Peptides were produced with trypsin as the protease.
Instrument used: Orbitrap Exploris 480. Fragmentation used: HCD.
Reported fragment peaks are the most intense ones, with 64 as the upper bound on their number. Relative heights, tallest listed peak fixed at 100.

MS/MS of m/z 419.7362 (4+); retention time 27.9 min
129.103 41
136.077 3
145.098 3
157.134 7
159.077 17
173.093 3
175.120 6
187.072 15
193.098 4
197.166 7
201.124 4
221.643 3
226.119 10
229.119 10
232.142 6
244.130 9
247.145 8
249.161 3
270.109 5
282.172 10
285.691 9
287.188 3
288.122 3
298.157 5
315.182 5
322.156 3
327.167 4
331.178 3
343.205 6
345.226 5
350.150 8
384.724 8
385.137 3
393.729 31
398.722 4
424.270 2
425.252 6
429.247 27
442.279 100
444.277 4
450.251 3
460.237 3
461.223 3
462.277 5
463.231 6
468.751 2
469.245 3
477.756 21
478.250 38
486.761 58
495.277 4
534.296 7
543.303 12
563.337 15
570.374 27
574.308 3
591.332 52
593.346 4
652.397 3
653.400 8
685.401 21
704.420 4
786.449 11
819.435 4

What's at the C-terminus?
R, that is, arginine.

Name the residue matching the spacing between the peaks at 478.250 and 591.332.
The distance between the peaks is 113.082, which fits the residue mass of leucine or isoleucine (L/I), 113.084.

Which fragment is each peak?
175.120 y1 +R; 232.142 y2 +G; 345.226 y3 +L; 442.279 y4 +P; 221.643 y4(2+); 570.374 y5 +K; 285.691 y5(2+); 685.401 y6 +D; 343.205 y6(2+); 786.449 y7 +T; 393.729 y7(2+); 429.247 y8(2+) +A; 486.761 y9(2+) +D; 543.303 y10(2+) +L; 315.182 b2 +KW; 478.250 b3 +Y; 591.332 b4 +I; 704.420 b5 +L; 819.435 b6 +D; 424.270 y4-H2O; 425.252 y4-NH3; 384.724 y7-H2O(2+); 477.756 y9-H2O(2+); 534.296 y10-H2O(2+); 298.157 b2-NH3; 460.237 b3-H2O; 461.223 b3-NH3; 574.308 b4-NH3; 287.188 a2; 450.251 a3; 563.337 a4; 145.098 internal AT-CO; 159.077 internal DA-CO; 173.093 internal AT; 187.072 internal DA; 201.124 internal LD-CO; 229.119 internal LD; 244.130 internal DK; 270.109 internal DAT-H2O; 288.122 internal DAT; 322.156 internal WY-CO; 350.150 internal WY; 136.077 immonium Y

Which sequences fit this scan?
KWYILDATDKPLGR
Match confidence: 0.99

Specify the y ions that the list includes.
y1, y2, y3, y4, y5, y6, y7, y8, y9 and y10.

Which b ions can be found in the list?
b2, b3, b4, b5 and b6.

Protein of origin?
Large ribosomal subunit protein uL13 (rplM, A0A6N7IMW5, Desulfofundulus thermobenzoicus), residues 15 to 28; the same sequence is also encoded elsewhere (other genes: 1).